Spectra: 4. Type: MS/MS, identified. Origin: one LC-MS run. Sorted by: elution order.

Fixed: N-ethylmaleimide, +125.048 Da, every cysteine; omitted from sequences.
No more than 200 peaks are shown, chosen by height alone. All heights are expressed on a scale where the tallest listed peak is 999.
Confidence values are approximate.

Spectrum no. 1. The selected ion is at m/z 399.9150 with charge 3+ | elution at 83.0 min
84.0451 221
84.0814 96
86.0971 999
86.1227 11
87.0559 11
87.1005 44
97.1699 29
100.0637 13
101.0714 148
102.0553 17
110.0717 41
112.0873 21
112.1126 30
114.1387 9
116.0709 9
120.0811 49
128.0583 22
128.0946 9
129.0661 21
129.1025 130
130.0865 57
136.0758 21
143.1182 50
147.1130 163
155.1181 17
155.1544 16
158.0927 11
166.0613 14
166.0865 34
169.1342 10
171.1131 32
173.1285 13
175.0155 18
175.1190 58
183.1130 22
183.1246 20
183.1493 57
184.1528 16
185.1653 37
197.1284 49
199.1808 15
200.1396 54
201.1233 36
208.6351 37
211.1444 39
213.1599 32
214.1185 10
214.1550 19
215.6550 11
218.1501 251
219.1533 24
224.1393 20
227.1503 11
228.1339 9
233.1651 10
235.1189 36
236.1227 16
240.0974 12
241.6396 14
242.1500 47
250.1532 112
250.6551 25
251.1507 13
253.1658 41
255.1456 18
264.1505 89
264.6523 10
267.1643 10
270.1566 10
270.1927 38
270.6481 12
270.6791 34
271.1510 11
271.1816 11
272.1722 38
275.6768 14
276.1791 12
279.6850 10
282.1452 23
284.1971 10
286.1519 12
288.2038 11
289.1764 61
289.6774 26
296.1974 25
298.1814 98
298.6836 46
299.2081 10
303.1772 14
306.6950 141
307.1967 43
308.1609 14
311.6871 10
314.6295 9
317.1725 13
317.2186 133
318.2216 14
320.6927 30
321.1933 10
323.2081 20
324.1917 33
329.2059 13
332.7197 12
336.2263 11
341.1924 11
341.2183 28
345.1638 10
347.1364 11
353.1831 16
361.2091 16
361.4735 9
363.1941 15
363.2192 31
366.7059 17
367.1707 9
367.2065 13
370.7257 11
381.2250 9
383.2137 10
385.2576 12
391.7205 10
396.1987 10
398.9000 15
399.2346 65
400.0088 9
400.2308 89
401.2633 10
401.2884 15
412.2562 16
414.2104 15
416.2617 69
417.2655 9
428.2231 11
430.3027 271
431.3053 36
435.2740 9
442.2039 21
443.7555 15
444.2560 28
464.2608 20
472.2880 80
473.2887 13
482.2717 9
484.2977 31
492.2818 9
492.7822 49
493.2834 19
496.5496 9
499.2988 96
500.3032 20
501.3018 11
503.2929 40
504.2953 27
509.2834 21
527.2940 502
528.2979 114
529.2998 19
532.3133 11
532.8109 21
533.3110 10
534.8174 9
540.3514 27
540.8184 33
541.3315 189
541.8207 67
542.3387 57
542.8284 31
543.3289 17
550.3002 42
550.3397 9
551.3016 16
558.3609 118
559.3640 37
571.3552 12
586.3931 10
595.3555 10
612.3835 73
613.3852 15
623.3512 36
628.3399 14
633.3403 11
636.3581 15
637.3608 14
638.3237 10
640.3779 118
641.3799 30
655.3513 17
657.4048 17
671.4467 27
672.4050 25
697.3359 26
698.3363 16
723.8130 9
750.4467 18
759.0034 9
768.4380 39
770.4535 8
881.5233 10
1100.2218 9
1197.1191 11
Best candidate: LREQIQLVAK, probability 0.99
Peak assignments: y1 +K at 147.1130, y2 +A at 218.1501, y3 +V at 317.2186, y4 +L at 430.3027, y4++ at 215.6550, y5 +Q at 558.3609, y5++ at 279.6850, y6 +I at 671.4467, y6++ at 336.2263, b2 +LR at 270.1927, b4 +EQ at 527.2940, b4++ at 264.1505, b5 +I at 640.3779, b5++ at 320.6927, b6 +Q at 768.4380, b7 +L at 881.5233, y1-H2O at 129.1025, y1-NH3 at 130.0865, y2-H2O at 200.1396, y2-NH3 at 201.1233, y3-H2O at 299.2081, y5-NH3 at 541.3315, b2-NH3 at 253.1658, b3-H2O at 381.2250, b4-H2O at 509.2834, b4-H2O++ at 255.1456, b5-NH3 at 623.3512, b5-H2O++ at 311.6871, a4 at 499.2988, a5 at 612.3835, int VA-CO at 143.1182, int VA at 171.1131, int LV-CO at 185.1653, int LV at 213.1599, int QI-CO at 214.1550, int QI at 242.1500, int LVA at 284.1971, int RE at 286.1519, int QLV at 341.2183, int REQ-H2O at 396.1987, int QLVA at 412.2562, int REQ at 414.2104, imm E-H2O at 84.0451, imm K-NH3 at 84.0814, imm L/I at 86.0971, imm Q at 101.0714, imm E at 102.0553, imm R-NH3 at 112.0873, imm L/I isotope at 87.1005, y2 isotope at 219.1533, b4++ isotope at 264.6523, y3 isotope at 318.2216, b5++ isotope at 321.1933, y4 isotope at 431.3053, a4 isotope at 500.3032, a4 2nd isotope at 501.3018, b4 isotope at 528.2979, b4 2nd isotope at 529.2998, y5-NH3 isotope at 542.3387, y5 isotope at 559.3640, a5 isotope at 613.3852, b5 isotope at 641.3799

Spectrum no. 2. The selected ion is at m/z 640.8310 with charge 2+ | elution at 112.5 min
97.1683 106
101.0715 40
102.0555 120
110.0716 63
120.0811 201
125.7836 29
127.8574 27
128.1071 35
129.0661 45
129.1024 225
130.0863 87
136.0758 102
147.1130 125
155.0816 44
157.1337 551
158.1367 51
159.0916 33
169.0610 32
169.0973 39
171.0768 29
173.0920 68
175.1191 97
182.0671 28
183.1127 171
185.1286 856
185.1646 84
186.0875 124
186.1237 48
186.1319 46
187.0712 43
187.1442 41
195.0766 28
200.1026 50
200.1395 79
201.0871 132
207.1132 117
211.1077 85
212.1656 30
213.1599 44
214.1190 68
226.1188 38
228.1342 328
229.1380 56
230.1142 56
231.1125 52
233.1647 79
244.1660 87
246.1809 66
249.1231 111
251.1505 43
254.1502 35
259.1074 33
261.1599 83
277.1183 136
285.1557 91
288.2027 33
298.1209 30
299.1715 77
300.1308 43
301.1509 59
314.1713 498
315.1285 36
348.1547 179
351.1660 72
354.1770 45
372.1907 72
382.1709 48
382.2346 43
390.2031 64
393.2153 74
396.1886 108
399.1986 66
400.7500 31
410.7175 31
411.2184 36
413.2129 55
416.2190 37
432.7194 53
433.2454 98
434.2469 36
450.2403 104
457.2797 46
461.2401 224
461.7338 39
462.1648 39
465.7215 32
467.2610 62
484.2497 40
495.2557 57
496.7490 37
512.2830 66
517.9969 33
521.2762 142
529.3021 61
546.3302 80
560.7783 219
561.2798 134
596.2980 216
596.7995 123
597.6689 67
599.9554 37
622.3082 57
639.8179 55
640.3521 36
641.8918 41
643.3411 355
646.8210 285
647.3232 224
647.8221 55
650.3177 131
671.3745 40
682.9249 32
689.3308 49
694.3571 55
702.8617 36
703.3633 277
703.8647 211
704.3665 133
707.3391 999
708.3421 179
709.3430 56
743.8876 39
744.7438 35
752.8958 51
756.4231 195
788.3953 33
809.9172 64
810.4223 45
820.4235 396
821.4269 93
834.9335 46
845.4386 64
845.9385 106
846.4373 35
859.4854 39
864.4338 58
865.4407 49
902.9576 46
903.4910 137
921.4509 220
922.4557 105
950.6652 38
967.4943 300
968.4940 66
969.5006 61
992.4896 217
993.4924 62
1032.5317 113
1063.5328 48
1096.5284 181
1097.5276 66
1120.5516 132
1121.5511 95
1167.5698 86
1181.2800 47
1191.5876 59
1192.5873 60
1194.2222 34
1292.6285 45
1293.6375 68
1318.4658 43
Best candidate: LAEFLGEQM[+15.9949]VK, probability 0.99
Peak assignments: y1 +K at 147.1130, y2 +V at 246.1809, y3 +M[+15.9949] at 393.2153, y4 +Q at 521.2762, y5 +E at 650.3177, y6 +G at 707.3391, y6++ at 354.1770, y7 +L at 820.4235, y7++ at 410.7175, y8 +F at 967.4943, y8++ at 484.2497, y9 +E at 1096.5284, y10 +A at 1167.5698, b2 +LA at 185.1286, b3 +E at 314.1713, b4 +F at 461.2401, y1-H2O at 129.1024, y1-NH3 at 130.0863, y4-CH4SO at 457.2797, y6-CH4SO at 643.3411, y6-H2O at 689.3308, y7-CH4SO at 756.4231, y8-CH4SO at 903.4910, y9-CH4SO at 1032.5317, a2 at 157.1337, a4 at 433.2454, int GEQ at 315.1285, int AEF at 348.1547, int EFL-H2O at 372.1907, int EFL at 390.2031, int GEQM[+15.9949] at 462.1648, imm Q at 101.0715, imm E at 102.0555, imm F at 120.0811, a2 isotope at 158.1367, a4 isotope at 434.2469, y6 isotope at 708.3421, y6 2nd isotope at 709.3430, y7 isotope at 821.4269, y8 isotope at 968.4940, y8 2nd isotope at 969.5006, y9 isotope at 1097.5276

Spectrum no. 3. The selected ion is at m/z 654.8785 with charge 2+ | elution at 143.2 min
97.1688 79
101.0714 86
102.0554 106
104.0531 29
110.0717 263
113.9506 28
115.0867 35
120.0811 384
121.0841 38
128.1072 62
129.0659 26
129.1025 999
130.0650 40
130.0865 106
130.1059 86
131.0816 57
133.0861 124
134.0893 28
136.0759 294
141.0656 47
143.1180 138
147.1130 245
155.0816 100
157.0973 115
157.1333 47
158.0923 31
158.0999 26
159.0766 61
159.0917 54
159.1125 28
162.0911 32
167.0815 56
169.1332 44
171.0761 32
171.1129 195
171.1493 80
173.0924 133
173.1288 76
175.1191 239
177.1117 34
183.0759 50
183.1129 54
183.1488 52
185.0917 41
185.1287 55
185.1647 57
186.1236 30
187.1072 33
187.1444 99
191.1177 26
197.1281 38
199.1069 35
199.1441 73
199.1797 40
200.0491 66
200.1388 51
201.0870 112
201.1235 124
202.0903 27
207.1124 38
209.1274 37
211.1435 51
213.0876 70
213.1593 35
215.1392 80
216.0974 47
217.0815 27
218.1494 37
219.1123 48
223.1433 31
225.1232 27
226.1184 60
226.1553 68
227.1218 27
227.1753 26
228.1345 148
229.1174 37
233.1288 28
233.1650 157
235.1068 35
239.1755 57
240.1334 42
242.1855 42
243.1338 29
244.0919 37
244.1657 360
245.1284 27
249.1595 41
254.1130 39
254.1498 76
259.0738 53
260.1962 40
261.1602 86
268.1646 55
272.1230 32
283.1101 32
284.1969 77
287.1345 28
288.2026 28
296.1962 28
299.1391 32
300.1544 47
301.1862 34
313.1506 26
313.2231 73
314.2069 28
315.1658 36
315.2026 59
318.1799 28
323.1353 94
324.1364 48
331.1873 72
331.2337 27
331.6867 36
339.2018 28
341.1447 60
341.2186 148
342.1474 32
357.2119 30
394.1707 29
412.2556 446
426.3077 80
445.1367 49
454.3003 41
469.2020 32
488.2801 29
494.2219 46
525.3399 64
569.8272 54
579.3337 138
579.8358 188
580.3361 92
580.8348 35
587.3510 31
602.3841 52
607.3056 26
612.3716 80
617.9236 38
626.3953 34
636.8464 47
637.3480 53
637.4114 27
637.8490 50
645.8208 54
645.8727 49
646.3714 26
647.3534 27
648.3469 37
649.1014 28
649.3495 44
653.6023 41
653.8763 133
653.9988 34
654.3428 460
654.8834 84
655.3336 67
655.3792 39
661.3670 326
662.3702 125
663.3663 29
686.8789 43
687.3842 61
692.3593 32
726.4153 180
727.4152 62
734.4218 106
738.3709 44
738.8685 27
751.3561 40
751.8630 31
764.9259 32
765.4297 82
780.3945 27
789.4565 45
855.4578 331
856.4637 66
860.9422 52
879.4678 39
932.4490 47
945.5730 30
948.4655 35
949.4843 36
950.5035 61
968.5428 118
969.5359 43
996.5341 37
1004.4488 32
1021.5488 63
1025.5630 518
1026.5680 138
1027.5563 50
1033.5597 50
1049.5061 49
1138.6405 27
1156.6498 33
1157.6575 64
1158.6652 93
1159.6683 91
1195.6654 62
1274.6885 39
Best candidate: LGIGLENSLPAPK, probability 0.99
Peak assignments: y1 +K at 147.1130, y2 +P at 244.1657, y3 +A at 315.2026, y4 +P at 412.2556, y5 +L at 525.3399, y6 +S at 612.3716, y7 +N at 726.4153, y8 +E at 855.4578, y9 +L at 968.5428, y10 +G at 1025.5630, y11 +I at 1138.6405, y11++ at 569.8272, y12 +G at 1195.6654, b2 +LG at 171.1129, b3 +I at 284.1969, b4 +G at 341.2186, b5 +L at 454.3003, y1-H2O at 129.1025, y1-NH3 at 130.0865, y2-H2O at 226.1553, a2 at 143.1180, a4 at 313.2231, a5 at 426.3077, p-H2O++ at 645.8727, p++ at 654.8834, int GIG at 228.1345, int GLE at 300.1544, int NSL at 315.1658, imm E at 102.0554, y1-H2O isotope at 130.1059, p-H2O++ isotope at 646.3714, p++ isotope at 655.3792, y7 isotope at 727.4152, y8 isotope at 856.4637, y10 isotope at 1026.5680

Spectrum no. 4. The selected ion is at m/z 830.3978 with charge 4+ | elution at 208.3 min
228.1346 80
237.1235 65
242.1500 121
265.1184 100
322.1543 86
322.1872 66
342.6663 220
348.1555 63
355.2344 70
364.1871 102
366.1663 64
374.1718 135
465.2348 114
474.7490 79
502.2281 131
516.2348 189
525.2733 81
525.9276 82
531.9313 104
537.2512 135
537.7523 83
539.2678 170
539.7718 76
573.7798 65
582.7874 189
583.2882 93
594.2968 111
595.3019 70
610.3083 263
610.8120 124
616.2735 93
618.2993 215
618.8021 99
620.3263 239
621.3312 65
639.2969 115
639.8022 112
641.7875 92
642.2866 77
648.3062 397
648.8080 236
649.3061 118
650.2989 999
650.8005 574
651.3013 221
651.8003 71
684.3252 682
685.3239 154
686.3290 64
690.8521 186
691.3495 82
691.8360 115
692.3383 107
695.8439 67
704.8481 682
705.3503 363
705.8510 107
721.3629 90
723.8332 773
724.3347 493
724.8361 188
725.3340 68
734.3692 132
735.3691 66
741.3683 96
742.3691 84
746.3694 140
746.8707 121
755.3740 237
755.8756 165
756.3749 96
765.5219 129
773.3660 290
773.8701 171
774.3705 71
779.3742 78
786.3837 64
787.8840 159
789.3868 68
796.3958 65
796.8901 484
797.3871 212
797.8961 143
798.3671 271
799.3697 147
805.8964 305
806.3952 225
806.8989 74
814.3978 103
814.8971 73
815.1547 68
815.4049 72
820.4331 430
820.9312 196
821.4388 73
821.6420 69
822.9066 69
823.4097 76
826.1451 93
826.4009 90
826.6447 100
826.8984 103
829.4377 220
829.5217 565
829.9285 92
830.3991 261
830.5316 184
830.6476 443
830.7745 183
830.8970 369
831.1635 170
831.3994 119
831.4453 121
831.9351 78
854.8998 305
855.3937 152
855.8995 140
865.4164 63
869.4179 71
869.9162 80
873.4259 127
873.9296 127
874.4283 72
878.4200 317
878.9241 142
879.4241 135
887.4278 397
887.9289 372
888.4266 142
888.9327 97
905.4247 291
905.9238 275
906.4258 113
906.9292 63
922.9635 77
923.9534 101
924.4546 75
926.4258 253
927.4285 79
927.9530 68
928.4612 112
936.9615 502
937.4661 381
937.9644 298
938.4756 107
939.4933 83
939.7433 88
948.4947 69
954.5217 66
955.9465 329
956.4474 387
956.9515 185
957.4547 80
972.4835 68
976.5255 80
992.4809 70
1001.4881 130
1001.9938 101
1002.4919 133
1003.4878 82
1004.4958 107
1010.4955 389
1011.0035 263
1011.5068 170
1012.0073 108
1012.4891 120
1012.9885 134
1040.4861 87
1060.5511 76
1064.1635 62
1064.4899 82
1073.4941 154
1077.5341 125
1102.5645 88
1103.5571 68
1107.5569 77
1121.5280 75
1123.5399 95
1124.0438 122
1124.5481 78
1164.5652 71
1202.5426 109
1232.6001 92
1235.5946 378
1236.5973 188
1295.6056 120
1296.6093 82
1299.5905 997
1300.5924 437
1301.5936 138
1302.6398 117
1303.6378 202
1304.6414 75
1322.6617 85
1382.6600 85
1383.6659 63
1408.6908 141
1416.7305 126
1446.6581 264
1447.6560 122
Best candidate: KASYRDQVESMLTTYVFPEFQNPAGHM[+15.9949]R, probability 0.98
Peak assignments: y2 +M[+15.9949]R at 322.1543, y4 +GH at 516.2348, y6 +PA at 684.3252, y6++ at 342.6663, y7 +N at 798.3671, y8 +Q at 926.4258, y9 +F at 1073.4941, y9++ at 537.2512, y10 +E at 1202.5426, y11 +P at 1299.5905, y11++ at 650.2989, y12 +F at 1446.6581, y12++ at 723.8332, y13++ +V at 773.3660, y14++ +Y at 854.8998, y15++ +T at 905.4247, y16++ +T at 955.9465, y17++ +L at 1012.4891, y19++ +SM at 1121.5280, y26+++ at 1040.4861, y27+++ +A at 1064.1635, b6 at 721.3629, b8 +QV at 948.4947, b8++ at 474.7490, b9 +E at 1077.5341, b9++ at 539.2678, b10 +S at 1164.5652, b10++ at 582.7874, b11 +M at 1295.6056, b11++ at 648.3062, b12 +L at 1408.6908, b12++ at 704.8481, b13++ +T at 755.3740, b14++ +T at 805.8964, b15++ +Y at 887.4278, b16++ +V at 936.9615, b17++ +F at 1010.4955, b19++ +PE at 1123.5399, y6-CH4SO at 620.3263, y7-CH4SO at 734.3692, y11-CH4SO at 1235.5946, y11-CH4SO++ at 618.2993, y11-NH3++ at 641.7875, y12-CH4SO at 1382.6600, y12-CH4SO++ at 691.8360, y13-CH4SO++ at 741.3683, y15-CH4SO++ at 873.4259, y16-CH4SO++ at 923.9534, b10-H2O++ at 573.7798, b11-H2O++ at 639.2969, b12-H2O++ at 695.8439, b13-H2O++ at 746.3694, b14-H2O++ at 796.8901, b15-H2O++ at 878.4200, b16-H2O++ at 927.9530, b17-H2O++ at 1001.4881, p-CH4SO++++ at 814.3978, p-NH3++++ at 826.1451, p++++ at 830.3991, int QV at 228.1346, int TY-CO at 237.1235, int TY at 265.1184, int TTY-H2O at 348.1555, int TYV at 364.1871, int TTY at 366.1663, int FPE at 374.1718, int TTYV at 465.2348, int PEFQ at 502.2281, int PEFQN at 616.2735, y9++ isotope at 537.7523, b9++ isotope at 539.7718, b10++ isotope at 583.2882, y11-CH4SO++ isotope at 618.8021, y6-CH4SO isotope at 621.3312, b11-H2O++ isotope at 639.8022, y11-NH3++ isotope at 642.2866, b11++ isotope at 648.8080, b11++ 2nd isotope at 649.3061, y11++ isotope at 650.8005, y11++ 2nd isotope at 651.3013, y11++ 3rd isotope at 651.8003, y6 isotope at 685.3239, y6 2nd isotope at 686.3290, y12-CH4SO++ isotope at 692.3383, b12++ isotope at 705.3503, b12++ 2nd isotope at 705.8510, y12++ isotope at 724.3347, y12++ 2nd isotope at 724.8361, y12++ 3rd isotope at 725.3340, y7-CH4SO isotope at 735.3691, b13-H2O++ isotope at 746.8707, b13++ isotope at 755.8756, b13++ 2nd isotope at 756.3749, y13++ isotope at 773.8701, y13++ 2nd isotope at 774.3705, b14-H2O++ isotope at 797.3871, b14-H2O++ 2nd isotope at 797.8961, y7 isotope at 799.3697, b14++ isotope at 806.3952, b14++ 2nd isotope at 806.8989, p-NH3++++ isotope at 826.4009, p-NH3++++ 2nd isotope at 826.6447, p-NH3++++ 3rd isotope at 826.8984, p++++ isotope at 830.6476, p++++ 2nd isotope at 830.8970, y14++ isotope at 855.3937, y14++ 2nd isotope at 855.8995, y15-CH4SO++ isotope at 873.9296, y15-CH4SO++ 2nd isotope at 874.4283, b15-H2O++ isotope at 878.9241, b15-H2O++ 2nd isotope at 879.4241, b15++ isotope at 887.9289, b15++ 2nd isotope at 888.4266, b15++ 3rd isotope at 888.9327, y15++ isotope at 905.9238, y15++ 2nd isotope at 906.4258, y15++ 3rd isotope at 906.9292, y16-CH4SO++ isotope at 924.4546, y8 isotope at 927.4285, b16-H2O++ isotope at 928.4612, b16++ isotope at 937.4661, b16++ 2nd isotope at 937.9644, y16++ isotope at 956.4474, y16++ 2nd isotope at 956.9515, y16++ 3rd isotope at 957.4547, b17-H2O++ isotope at 1001.9938, b17-H2O++ 2nd isotope at 1002.4919, b17++ isotope at 1011.0035, b17++ 2nd isotope at 1011.5068, b17++ 3rd isotope at 1012.0073, y17++ isotope at 1012.9885, y27+++ isotope at 1064.4899, b19++ isotope at 1124.0438, b19++ 2nd isotope at 1124.5481, y11-CH4SO isotope at 1236.5973, b11 isotope at 1296.6093, y11 isotope at 1300.5924, y11 2nd isotope at 1301.5936, y12-CH4SO isotope at 1383.6659, y12 isotope at 1447.6560

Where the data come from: The sample material stems from Drosophila melanogaster. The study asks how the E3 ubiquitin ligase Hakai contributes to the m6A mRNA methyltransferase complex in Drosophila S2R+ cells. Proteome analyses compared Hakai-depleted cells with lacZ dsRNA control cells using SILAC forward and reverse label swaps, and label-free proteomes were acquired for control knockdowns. Sample conditions: strain: S2R+; material: cells; genotype: control knockdown (lacZ dsRNA). Protein cleavage by trypsin. Instrument = Q Exactive Plus; fragmentation = HCD.